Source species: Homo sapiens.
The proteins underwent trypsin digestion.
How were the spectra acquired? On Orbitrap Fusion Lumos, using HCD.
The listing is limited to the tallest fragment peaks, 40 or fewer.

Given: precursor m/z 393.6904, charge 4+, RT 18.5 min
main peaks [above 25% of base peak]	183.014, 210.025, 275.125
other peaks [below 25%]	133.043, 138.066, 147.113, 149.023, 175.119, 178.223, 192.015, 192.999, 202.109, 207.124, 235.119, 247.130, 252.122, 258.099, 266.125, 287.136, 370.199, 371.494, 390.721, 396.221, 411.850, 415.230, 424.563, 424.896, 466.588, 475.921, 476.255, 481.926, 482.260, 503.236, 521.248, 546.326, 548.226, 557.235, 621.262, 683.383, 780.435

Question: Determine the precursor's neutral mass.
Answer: 1570.732 Da, where the mass equals 4 times (m/z − 1.00728).

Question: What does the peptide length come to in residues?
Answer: 13 residues long.

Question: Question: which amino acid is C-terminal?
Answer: Lysine (K).

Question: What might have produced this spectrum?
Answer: HHLDEC(+57.02)PHSQALK (prob. 0.99)

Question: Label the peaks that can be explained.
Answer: 133.043 [Imm-C(cam)] | 138.066 [b2 2+] | 147.113 [y1] | 247.130 [a2] | 252.122 [b4 2+] | 275.125 [b2] | 287.136 [int SQA] | 370.199 [b3-H2O] | 390.721 [y7 2+] | 503.236 [b4] | 521.248 [int PHSQA] | 546.326 [y5] | 548.226 [b9-H2O 2+] | 557.235 [b9 2+] | 621.262 [b10 2+] | 683.383 [y6] | 780.435 [y7]

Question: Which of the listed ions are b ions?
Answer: b2, b4, b9 and b10.

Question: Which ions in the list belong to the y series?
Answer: y1, y5, y6 and y7.

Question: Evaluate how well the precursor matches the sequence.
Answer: Taking 393.6900 as the calculated m/z, the error equals +0.9 ppm.